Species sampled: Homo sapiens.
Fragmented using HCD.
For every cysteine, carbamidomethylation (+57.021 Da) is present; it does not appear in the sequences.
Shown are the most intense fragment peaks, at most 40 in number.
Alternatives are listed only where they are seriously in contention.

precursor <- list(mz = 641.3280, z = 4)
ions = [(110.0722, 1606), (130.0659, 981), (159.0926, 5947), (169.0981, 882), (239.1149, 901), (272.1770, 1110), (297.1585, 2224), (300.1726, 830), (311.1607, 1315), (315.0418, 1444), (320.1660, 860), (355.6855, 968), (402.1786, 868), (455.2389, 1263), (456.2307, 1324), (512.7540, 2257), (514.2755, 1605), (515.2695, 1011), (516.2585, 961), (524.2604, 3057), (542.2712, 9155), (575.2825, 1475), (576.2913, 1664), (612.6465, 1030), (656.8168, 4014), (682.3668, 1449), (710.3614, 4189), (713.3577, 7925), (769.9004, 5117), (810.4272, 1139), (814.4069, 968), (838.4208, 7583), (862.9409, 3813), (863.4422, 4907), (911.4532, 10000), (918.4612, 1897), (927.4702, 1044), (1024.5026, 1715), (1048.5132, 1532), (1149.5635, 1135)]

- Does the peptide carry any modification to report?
  Modifications to report: none.

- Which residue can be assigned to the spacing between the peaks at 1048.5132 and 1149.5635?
  For a gap of 101.0503, the match is threonine (T), with residue mass 101.0477.

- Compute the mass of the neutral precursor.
  Using (m/z − 1.00728) × 4, the mass is 2561.283 Da.

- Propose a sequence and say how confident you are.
  RSGPGSPAQWLLYTHPTHSWQR (99%)

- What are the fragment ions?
  576.2913 y4; 713.3577 y5; 814.4069 y6; 911.4532 y7; 456.2307 y7++; 1048.5132 y8; 1149.5635 y9; 575.2825 y9++; 656.8168 y10++; 769.9004 y12++; 862.9409 y13++; 455.2389 b5; 542.2712 b6; 320.1660 b7++; 710.3614 b8; 355.6855 b8++; 838.4208 b9; 1024.5026 b10; 512.7540 b10++; 918.4612 y14-NH3++; 524.2604 b6-H2O; 311.1607 b7-H2O++; 514.2755 a6; 682.3668 a8; 810.4272 a9; 169.0981 internal PA; 239.1149 internal TH; 272.1770 internal WL-CO; 297.1585 internal PAQ; 300.1726 internal WL; 402.1786 internal YTH; 110.0722 H immonium; 159.0926 W immonium; 863.4422 y13++ isotope

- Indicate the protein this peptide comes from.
  Sialidase-2 (NEU2, Q9Y3R4), residues 283 to 304.